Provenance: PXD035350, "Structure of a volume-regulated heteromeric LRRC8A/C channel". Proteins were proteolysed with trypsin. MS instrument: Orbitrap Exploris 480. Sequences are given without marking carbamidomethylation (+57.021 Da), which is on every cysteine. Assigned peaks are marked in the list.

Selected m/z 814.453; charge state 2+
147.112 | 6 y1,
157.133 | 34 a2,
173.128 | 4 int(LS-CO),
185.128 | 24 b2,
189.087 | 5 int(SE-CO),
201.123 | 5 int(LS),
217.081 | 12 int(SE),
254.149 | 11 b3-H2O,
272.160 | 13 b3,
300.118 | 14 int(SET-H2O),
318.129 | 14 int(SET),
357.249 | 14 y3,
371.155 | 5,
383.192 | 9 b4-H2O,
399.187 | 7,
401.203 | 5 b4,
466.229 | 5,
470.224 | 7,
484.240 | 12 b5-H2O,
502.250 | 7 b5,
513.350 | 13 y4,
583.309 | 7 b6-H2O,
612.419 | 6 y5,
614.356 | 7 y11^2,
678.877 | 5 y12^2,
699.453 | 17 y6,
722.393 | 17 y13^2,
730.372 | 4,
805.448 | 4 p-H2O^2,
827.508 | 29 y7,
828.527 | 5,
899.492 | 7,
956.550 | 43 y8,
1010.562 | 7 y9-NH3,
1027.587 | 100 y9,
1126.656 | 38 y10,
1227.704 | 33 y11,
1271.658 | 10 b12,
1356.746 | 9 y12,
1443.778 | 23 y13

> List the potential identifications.
ALSETVAEQSVRPLK (prob. 0.99)

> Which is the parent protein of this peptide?
Volume-regulated anion channel subunit LRRC8B (LRRC8B, Q6P9F7, Homo sapiens), residues 168 to 182 (shared; other genes: 1).

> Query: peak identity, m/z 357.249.
Assignment for m/z 357.249: y3, i.e. the last 3 residues (PLK), charge 1+.

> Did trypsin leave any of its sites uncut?
None were missed.

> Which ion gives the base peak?
m/z 1027.587 = y9; the last 9 residues (AEQSVRPLK), charge 1+.